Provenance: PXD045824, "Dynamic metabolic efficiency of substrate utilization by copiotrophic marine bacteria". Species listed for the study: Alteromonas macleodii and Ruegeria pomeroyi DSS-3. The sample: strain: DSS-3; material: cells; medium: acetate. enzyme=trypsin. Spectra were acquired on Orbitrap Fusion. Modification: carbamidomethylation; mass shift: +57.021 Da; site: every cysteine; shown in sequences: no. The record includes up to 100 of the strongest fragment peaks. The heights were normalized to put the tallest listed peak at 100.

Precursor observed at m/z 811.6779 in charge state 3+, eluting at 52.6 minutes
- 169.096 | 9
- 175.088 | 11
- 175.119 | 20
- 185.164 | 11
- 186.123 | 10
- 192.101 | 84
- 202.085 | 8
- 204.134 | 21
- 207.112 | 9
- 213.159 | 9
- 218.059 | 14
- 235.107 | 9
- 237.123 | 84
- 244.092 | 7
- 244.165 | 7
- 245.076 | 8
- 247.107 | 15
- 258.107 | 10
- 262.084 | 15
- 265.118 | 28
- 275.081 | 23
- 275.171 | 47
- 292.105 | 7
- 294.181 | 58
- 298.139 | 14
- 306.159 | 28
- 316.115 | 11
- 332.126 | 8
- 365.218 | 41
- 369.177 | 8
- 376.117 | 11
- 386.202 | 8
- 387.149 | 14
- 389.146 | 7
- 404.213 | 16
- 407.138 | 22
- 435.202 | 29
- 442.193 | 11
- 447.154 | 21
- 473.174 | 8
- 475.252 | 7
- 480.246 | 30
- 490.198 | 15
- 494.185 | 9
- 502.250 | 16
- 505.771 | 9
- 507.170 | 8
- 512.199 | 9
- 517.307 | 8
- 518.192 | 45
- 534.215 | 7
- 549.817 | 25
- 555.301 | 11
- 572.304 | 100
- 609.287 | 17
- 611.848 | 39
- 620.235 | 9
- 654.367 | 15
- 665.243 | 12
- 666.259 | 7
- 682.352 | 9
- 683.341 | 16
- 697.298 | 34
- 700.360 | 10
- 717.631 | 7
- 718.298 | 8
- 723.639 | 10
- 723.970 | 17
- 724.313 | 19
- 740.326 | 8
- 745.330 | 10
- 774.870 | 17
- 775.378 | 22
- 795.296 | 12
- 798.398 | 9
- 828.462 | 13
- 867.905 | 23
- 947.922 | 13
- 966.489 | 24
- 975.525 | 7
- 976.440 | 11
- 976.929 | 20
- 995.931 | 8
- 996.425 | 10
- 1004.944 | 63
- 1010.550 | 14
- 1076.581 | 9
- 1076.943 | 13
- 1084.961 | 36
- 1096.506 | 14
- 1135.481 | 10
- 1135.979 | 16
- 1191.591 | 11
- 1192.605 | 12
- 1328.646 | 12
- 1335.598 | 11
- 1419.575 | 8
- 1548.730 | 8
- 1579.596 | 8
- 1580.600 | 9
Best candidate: YTCGGCGEGYHDTFKQPAEAGK - confident
Modified residues: only the fixed ones
Calculated monoisotopic mass: 2432.0161 Da
Error: -1.8 ppm
Cleavages seen: 18 of 21
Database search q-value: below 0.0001
From protein: Adenylate kinase (adk-2, Q5LSF6)
Location: 137-158
Order not fixed by the main ion series: G7-E8, G9-Y10, G21-K22
Annotation:
- 204.134: y2
- 275.171: y3
- 404.213: y4
- 475.252: y5
- 572.304: y6
- 700.360: y7
- 828.462: y8
- 975.525: y9
- 1076.581: y10
- 1191.591: y11
- 1328.646: y12
- 1548.730: y14
- 774.870: y14++
- 867.905: y16++
- 947.922: y17++
- 976.440: y18++
- 1004.944: y19++
- 1084.961: y20++
- 723.639: y20+++
- 1135.481: y21++
- 265.118: b2
- 186.123: y2-H2O
- 386.202: y4-H2O
- 682.352: y7-H2O
- 683.341: y7-NH3
- 995.931: y19-H2O++
- 996.425: y19-NH3++
- 247.107: b2-H2O
- 407.138: b3-H2O
- 237.123: a2
- 244.092: int. GEG
- 258.107: int. EAG
- 275.081: int. CGG
- 298.139: int. PAE
- 369.177: int. PAEA
- 473.174: int. GYHD
- 723.970: y20+++ 13C
- 775.378: y14++ 13C
- 1135.979: y21++ 13C